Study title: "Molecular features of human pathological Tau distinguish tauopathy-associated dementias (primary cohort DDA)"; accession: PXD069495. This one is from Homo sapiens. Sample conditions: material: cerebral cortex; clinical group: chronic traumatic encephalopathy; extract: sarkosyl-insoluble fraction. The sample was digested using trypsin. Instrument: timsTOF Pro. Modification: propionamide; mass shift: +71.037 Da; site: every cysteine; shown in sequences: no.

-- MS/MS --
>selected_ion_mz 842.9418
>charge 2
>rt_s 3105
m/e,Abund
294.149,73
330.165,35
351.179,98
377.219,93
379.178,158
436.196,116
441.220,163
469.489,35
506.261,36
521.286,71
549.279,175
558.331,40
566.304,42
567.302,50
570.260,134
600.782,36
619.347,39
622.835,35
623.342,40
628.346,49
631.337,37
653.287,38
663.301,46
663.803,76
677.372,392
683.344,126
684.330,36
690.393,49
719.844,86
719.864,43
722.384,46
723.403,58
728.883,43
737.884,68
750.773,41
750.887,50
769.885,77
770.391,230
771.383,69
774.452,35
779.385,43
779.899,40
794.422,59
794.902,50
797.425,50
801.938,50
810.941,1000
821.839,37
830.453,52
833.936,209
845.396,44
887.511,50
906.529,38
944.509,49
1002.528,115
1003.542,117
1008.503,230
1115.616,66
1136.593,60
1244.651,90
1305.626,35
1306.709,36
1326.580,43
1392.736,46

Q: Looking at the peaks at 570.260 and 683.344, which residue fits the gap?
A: The separation is 113.084, consistent with leucine or isoleucine (L/I) at residue mass 113.084.

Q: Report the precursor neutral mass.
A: 1683.869 Da, where the mass equals 2 times (m/z − 1.00728).

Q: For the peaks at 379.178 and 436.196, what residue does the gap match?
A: It works out to 57.018, which fits glycine (G) (residue mass 57.021).

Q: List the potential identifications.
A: PSGHGLKPLDIEFM[Oxidation]K
Confidence: 0.99

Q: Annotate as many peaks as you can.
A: y2 +M[Oxidation]K = 294.149, y3 +F = 441.220, y4 +E = 570.260, y5 +I = 683.344, y8 +PLD = 1008.503, y9 +K = 1136.593, y11 +GL = 1306.709, y12^2 +H = 722.384, y13^2 +G = 750.887, y14^2 +S = 794.422, b4 = 379.178, b5 +G = 436.196, b6 +L = 549.279, b7 +K = 677.372, b9 +PL = 887.511, b10 +D = 1002.528, b11 +I = 1115.616, b12 +E = 1244.651, b12^2 = 622.835, b14^2 +FM[Oxidation] = 769.885, y3-64 = 377.219, y4-64 = 506.261, y5-64 = 619.347, y8-64 = 944.509, a4 = 351.179, a6 = 521.286, precursor-64^2 = 810.941, precursor-18^2 = 833.936, b12^2 isotope = 623.342

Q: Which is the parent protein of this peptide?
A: Septin-7 (SEPTIN7, Q16181), residues 167 to 181.